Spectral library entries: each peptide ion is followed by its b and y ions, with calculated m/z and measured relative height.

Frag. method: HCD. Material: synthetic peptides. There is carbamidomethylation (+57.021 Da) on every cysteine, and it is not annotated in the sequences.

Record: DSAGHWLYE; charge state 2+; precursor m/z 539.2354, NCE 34
148.0604 -> 100 = y1
203.0663 -> 15 = b2
274.1034 -> 1 = b3
311.1237 -> 70 = y2
327.6352 -> 1 = b6²⁺
331.1248 -> 1 = b4
384.1772 -> 2 = b7²⁺
424.2078 -> 4 = y3
468.1837 -> 31 = b5
610.2871 -> 4 = y4
654.2631 -> 53 = b6
747.3461 -> 2 = y5
767.3471 -> 68 = b7
804.3675 -> 3 = y6
875.4046 -> 4 = y7
930.4105 -> 11 = b8

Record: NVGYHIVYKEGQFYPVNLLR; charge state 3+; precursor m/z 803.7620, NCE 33
136.0737 -> 16 = imm. Y
175.1190 -> 13 = y1
214.1186 -> 28 = b2
271.1401 -> 12 = b3
288.2030 -> 3 = y2
356.2292 -> 11 = y6²⁺
401.2871 -> 3 = y3
434.2034 -> 3 = b4
437.7609 -> 4 = y7²⁺
515.3300 -> 10 = y4
537.7902 -> 1 = b9²⁺
571.2623 -> 16 = b5
602.3115 -> 3 = b10²⁺
614.3984 -> 6 = y5
630.8222 -> 1 = b11²⁺
684.3464 -> 14 = b6
694.8515 -> 2 = b12²⁺
711.4512 -> 100 = y6
732.4039 -> 6 = y12²⁺
768.3857 -> 2 = b13²⁺
783.4148 -> 13 = b7
813.9355 -> 5 = y13²⁺
863.4698 -> 6 = y14²⁺
874.5145 -> 32 = y7
920.0118 -> 5 = y15²⁺
946.4781 -> 8 = b8
988.5413 -> 5 = y16²⁺
1021.5829 -> 22 = y8
1074.5731 -> 3 = b9
1098.5836 -> 6 = y18²⁺
1149.6415 -> 4 = y9
1206.6630 -> 15 = y10
1260.6372 -> 1 = b11
1335.7056 -> 11 = y11
1626.8639 -> 3 = y13
1725.9323 -> 4 = y14

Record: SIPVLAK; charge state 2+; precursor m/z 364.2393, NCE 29
147.1128 -> 80 = y1
201.1234 -> 24 = b2
218.1499 -> 23 = y2
264.1812 -> 73 = y5²⁺
298.1761 -> 29 = b3
331.2340 -> 47 = y3
430.3024 -> 21 = y4
527.3552 -> 100 = y5

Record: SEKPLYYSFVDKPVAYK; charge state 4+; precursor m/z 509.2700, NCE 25
147.1128 -> 9 = y1
173.0921 -> 1 = b3²⁺
217.0819 -> 9 = b2
278.1605 -> 1 = b5²⁺
289.1708 -> 4 = y5²⁺
310.1761 -> 4 = y2
345.1768 -> 2 = b3
353.2183 -> 4 = y6²⁺
356.2026 -> 5 = y9³⁺
359.6921 -> 6 = b6²⁺
381.2133 -> 4 = y3
385.2133 -> 4 = y10³⁺
410.7318 -> 7 = y7²⁺
439.5677 -> 12 = y11³⁺
441.2238 -> 4 = b7²⁺
442.2296 -> 2 = b4
460.2660 -> 30 = y8²⁺
484.7398 -> 3 = b8²⁺
493.9221 -> 4 = y12³⁺
533.8002 -> 44 = y9²⁺
555.3137 -> 27 = b5
563.9677 -> 4 = y14³⁺
577.3162 -> 100 = y10²⁺
606.6661 -> 18 = y15³⁺
649.6802 -> 3 = y16³⁺
658.8479 -> 76 = y11²⁺
705.4294 -> 4 = y6
718.3770 -> 50 = b6
740.3796 -> 11 = y12²⁺
796.9216 -> 1 = y13²⁺
820.4564 -> 12 = y7
845.4480 -> 5 = y14²⁺
881.4404 -> 6 = b7
919.5247 -> 6 = y8
968.4724 -> 2 = b8
1066.5931 -> 2 = y9
1115.5408 -> 1 = b9

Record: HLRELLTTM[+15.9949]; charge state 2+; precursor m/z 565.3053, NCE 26
166.0532 -> 100 = y1
251.1503 -> 4 = b2
267.1009 -> 21 = y2
368.1486 -> 8 = y3
381.7347 -> 4 = b6²⁺
432.2585 -> 6 = b7²⁺
536.2939 -> 3 = b4
649.3780 -> 5 = b5
762.4621 -> 19 = b6
863.5098 -> 16 = b7
879.4604 -> 8 = y7
992.5445 -> 7 = y8

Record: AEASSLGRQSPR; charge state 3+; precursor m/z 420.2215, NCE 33
175.1190 -> 4 = y1
180.1055 -> 1 = y3²⁺
201.0870 -> 22 = b2
272.1241 -> 1 = b3
272.1717 -> 3 = y2
350.6961 -> 6 = y6²⁺
359.2037 -> 3 = y3
407.2381 -> 6 = y7²⁺
450.7541 -> 12 = y8²⁺
487.2623 -> 5 = y4
494.2701 -> 29 = y9²⁺
529.7887 -> 100 = y10²⁺
594.3100 -> 19 = y11²⁺

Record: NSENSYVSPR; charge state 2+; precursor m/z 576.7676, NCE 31
175.1190 -> 22 = y1
202.0822 -> 58 = b2
272.1717 -> 53 = y2
331.1248 -> 22 = b3
359.2037 -> 100 = y3
458.2722 -> 64 = y4
621.3355 -> 61 = y5
708.3675 -> 70 = y6
822.4105 -> 93 = y7
951.4531 -> 54 = y8

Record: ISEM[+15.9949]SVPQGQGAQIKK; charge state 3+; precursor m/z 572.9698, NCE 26
147.1128 -> 4 = y1
201.1234 -> 18 = b2
275.2078 -> 4 = y2
322.7081 -> 1 = y6²⁺
330.1660 -> 3 = b3
386.7374 -> 1 = y7²⁺
388.2918 -> 2 = y3
415.2481 -> 6 = y8²⁺
477.2014 -> 4 = b4
479.2774 -> 2 = y9²⁺
516.3504 -> 2 = y4
527.8038 -> 99 = y10²⁺
564.2334 -> 3 = b5
577.3380 -> 9 = y11²⁺
587.3875 -> 2 = y5
620.8541 -> 26 = y12²⁺
644.4090 -> 15 = y6
663.3018 -> 10 = b6
694.3718 -> 35 = y13²⁺
758.8931 -> 46 = y14²⁺
760.3546 -> 1 = b7
772.4676 -> 3 = y7
785.8983 -> 1 = b15²⁺
802.4091 -> 100 = y15²⁺
829.4890 -> 19 = y8
888.4131 -> 1 = b8
945.4346 -> 1 = b9
957.5476 -> 3 = y9
1054.6003 -> 40 = y10
1153.6688 -> 1 = y11
1240.7008 -> 2 = y12
1329.6104 -> 1 = b13
1387.7362 -> 1 = y13

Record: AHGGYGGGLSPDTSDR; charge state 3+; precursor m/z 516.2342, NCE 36
175.1190 -> 31 = y1
209.1033 -> 29 = b2
266.1248 -> 6 = b3
272.1191 -> 1 = b6²⁺
290.1459 -> 2 = y2
300.6299 -> 2 = b7²⁺
323.1462 -> 7 = b4
329.1406 -> 1 = b8²⁺
345.6563 -> 55 = y6²⁺
377.1779 -> 10 = y3
385.6826 -> 1 = b9²⁺
389.1723 -> 6 = y7²⁺
429.1987 -> 3 = b10²⁺
478.2256 -> 78 = y4
486.2096 -> 9 = b5
543.2310 -> 5 = b6
593.2526 -> 64 = y5
600.2525 -> 8 = b7
629.2784 -> 15 = b14²⁺
657.2739 -> 83 = b8
690.3053 -> 100 = y6
770.3580 -> 22 = b9
777.3373 -> 27 = y7
857.3900 -> 4 = b10
890.4214 -> 1 = y8
947.4429 -> 1 = y9

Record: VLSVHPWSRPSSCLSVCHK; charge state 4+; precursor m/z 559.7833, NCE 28
147.1128 -> 11 = y1
213.1598 -> 11 = b2
284.1717 -> 3 = y2
300.1918 -> 2 = b3
444.2024 -> 2 = y3
535.2538 -> 8 = y13³⁺
543.2708 -> 6 = y4
567.6047 -> 16 = y14³⁺
613.2910 -> 30 = y15³⁺
630.3028 -> 10 = y5
675.3245 -> 100 = y17³⁺
709.3374 -> 3 = y12²⁺
713.0192 -> 62 = y18³⁺
747.3695 -> 11 = b13²⁺
802.3770 -> 6 = y13²⁺
850.9034 -> 56 = y14²⁺
919.4329 -> 5 = y15²⁺

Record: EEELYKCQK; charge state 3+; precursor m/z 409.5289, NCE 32
147.1128 -> 31 = y1
259.0925 -> 9 = b2
275.1714 -> 11 = y2
282.1521 -> 27 = y4²⁺
363.6838 -> 89 = y5²⁺
388.1351 -> 1 = b3
420.2258 -> 44 = y6²⁺
435.2020 -> 100 = y3
484.7471 -> 14 = y7²⁺
549.2684 -> 4 = y8²⁺
563.2970 -> 80 = y4
726.3604 -> 59 = y5
839.4444 -> 5 = y6

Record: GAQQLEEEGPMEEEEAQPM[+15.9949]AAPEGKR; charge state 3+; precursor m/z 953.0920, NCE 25
129.0659 -> 16 = b2
175.1190 -> 14 = y1
257.1244 -> 54 = b3
360.2354 -> 4 = y3
385.1830 -> 33 = b4
486.7502 -> 60 = y9²⁺
498.2671 -> 36 = b5
550.7795 -> 4 = y10²⁺
586.3307 -> 44 = y5
627.3097 -> 15 = b6
657.3679 -> 13 = y6
715.3406 -> 3 = y13²⁺
728.4050 -> 8 = y7
756.3522 -> 13 = b7
779.8619 -> 7 = y14²⁺
844.3832 -> 7 = y15²⁺
885.3948 -> 15 = b8
942.4163 -> 10 = b9
958.4299 -> 39 = y17²⁺
972.4931 -> 54 = y9
986.9406 -> 100 = y18²⁺
1051.4619 -> 45 = y19²⁺
1100.5518 -> 9 = y10
1115.9832 -> 59 = y20²⁺
1180.5045 -> 97 = y21²⁺
1237.0465 -> 63 = y22²⁺
1301.0758 -> 20 = y23²⁺

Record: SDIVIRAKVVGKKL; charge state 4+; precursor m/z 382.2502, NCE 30
132.1019 -> 12 = y1
203.0663 -> 25 = b2
260.1969 -> 26 = y2
322.2287 -> 6 = y6²⁺
371.2607 -> 11 = y10³⁺
388.2918 -> 5 = y3
404.2834 -> 36 = y11³⁺
441.9781 -> 35 = y12³⁺
445.3133 -> 21 = y4
480.3204 -> 11 = y13³⁺
499.8453 -> 17 = y9²⁺
544.3817 -> 26 = y5
556.3873 -> 51 = y10²⁺
605.9215 -> 100 = y11²⁺
643.4501 -> 5 = y6
883.5359 -> 9 = b8

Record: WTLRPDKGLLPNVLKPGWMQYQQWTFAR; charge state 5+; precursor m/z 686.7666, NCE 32
175.1190 -> 18 = y1
246.1561 -> 15 = y2
247.6397 -> 4 = y4²⁺
288.1343 -> 7 = b2
340.6794 -> 4 = y5²⁺
393.2245 -> 37 = y3
394.2328 -> 8 = b10³⁺
404.7086 -> 1 = y6²⁺
426.5837 -> 2 = b11³⁺
464.5980 -> 2 = b12³⁺
477.7614 -> 3 = b8²⁺
494.2722 -> 100 = y4
497.6208 -> 2 = b13³⁺
534.3035 -> 7 = b9²⁺
535.3155 -> 2 = b14³⁺
557.3195 -> 8 = b4
590.8455 -> 29 = b10²⁺
629.3719 -> 2 = b17³⁺
639.3719 -> 4 = b11²⁺
680.3489 -> 86 = y16³⁺
680.3515 -> 86 = y5
691.3983 -> 15 = b18³⁺
696.3933 -> 11 = b12²⁺
735.0785 -> 12 = b19³⁺
745.9276 -> 18 = b13²⁺
769.3992 -> 9 = b6
777.7646 -> 15 = b20³⁺
802.4696 -> 14 = b14²⁺
808.4100 -> 51 = y6
832.1191 -> 8 = b21³⁺
866.5170 -> 7 = b15²⁺
874.8053 -> 5 = b22³⁺
897.4941 -> 5 = b7
917.4915 -> 3 = b23³⁺
936.4686 -> 13 = y7
954.5156 -> 2 = b8
1036.5939 -> 3 = b18²⁺
1067.5996 -> 5 = b9
1099.5320 -> 6 = y8
1102.1140 -> 3 = b19²⁺
1166.1433 -> 3 = b20²⁺
1180.6837 -> 19 = b10
1247.6750 -> 3 = b21²⁺
1603.9319 -> 2 = b14